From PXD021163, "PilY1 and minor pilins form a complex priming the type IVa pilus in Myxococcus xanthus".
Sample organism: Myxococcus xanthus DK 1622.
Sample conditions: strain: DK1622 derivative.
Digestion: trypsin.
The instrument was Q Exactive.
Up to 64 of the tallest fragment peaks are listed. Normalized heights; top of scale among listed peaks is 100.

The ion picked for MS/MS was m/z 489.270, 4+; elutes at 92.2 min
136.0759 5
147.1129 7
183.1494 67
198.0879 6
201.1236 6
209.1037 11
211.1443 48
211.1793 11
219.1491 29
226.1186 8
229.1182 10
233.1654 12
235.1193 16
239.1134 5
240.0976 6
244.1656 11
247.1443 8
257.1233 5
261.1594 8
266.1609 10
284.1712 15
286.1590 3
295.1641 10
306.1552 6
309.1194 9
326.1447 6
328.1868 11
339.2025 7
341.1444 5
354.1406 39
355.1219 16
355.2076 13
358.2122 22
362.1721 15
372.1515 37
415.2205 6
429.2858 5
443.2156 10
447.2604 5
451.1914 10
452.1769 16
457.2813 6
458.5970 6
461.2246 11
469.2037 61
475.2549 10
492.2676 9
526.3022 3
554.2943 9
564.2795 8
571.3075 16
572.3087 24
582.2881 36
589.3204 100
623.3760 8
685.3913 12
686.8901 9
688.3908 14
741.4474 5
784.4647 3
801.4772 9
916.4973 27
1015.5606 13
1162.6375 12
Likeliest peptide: QGADPLPLFVDLVPHAHK
Match confidence: 99%
Mods: none | Calculated mass: 1953.0472 Da | Matched intensity: 86% | Bonds covered: 14 of 17 | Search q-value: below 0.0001 | Protein match: Uncharacterized protein (MXAN_4180, Q1D4R8) | Residues: 345-362
Annotation: y1 at 147.1129, y2 at 284.1712, y3 at 355.2076, y4 at 492.2676, y5 at 589.3204, y5^2 at 295.1641, y6 at 688.3908, y7 at 801.4772, y8 at 916.4973, y9 at 1015.5606, y10 at 1162.6375, y12^2 at 686.8901, b3 at 257.1233, b4 at 372.1515, b5 at 469.2037, b6 at 582.2881, y2-H2O at 266.1609, b3-H2O at 239.1134, b3-NH3 at 240.0976, b4-H2O at 354.1406, b4-NH3 at 355.1219, b5-H2O at 451.1914, b5-NH3 at 452.1769, b6-H2O at 564.2795, a6 at 554.2943, internal PL-CO at 183.1494, internal DL-CO at 201.1236, internal HA at 209.1037, internal PL at 211.1443, internal FV-CO at 219.1491, internal DL at 229.1182, internal LF-CO at 233.1654, internal PH at 235.1193, internal FV at 247.1443, internal LF at 261.1594, internal PHA at 306.1552, internal VDL at 328.1868, internal GADP at 341.1444, internal PLF at 358.2122, internal FVD at 362.1721, internal PHAH at 443.2156, internal PLFV at 457.2813, internal LFVD at 475.2549, internal PLFVD at 572.3087, internal PLFVDL at 685.3913